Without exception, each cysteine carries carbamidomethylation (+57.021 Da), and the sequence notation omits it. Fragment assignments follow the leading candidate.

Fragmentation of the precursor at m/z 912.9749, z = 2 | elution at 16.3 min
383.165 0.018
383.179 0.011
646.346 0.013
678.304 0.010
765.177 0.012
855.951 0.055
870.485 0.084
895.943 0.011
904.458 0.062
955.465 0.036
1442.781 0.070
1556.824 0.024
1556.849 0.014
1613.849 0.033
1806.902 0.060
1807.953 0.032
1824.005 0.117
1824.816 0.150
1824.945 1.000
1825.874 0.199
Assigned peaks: 383.165 -> b4 | 855.951 -> y16(2+) | 870.485 -> y7 | 904.458 -> p-NH3(2+) | 955.465 -> b10 | 1442.781 -> y13 | 1556.824 -> y14 | 1613.849 -> y15 | 1824.945 -> p
Proposed sequence: NPGNPSGAFIPKPMLER
Confidence: 90%
Chemical formula: C81H129N23O23S | Theoretical neutral mass: 1823.9352 Da | Explained intensity: 69% | Peptide ends: one end was not made by the enzyme

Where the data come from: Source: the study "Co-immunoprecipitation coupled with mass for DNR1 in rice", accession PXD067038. The sample analysed here came from Oryza sativa. Sample conditions: strain: Zhonghua 11; genotype: pAct::DNR1-Flag transgenic; treatment: anti-Flag co-immunoprecipitation of DNR1-Flag; extract: anti-Flag immunoprecipitate, gel band. Proteins were digested with trypsin. Instrument = autoflex; fragmentation = CID.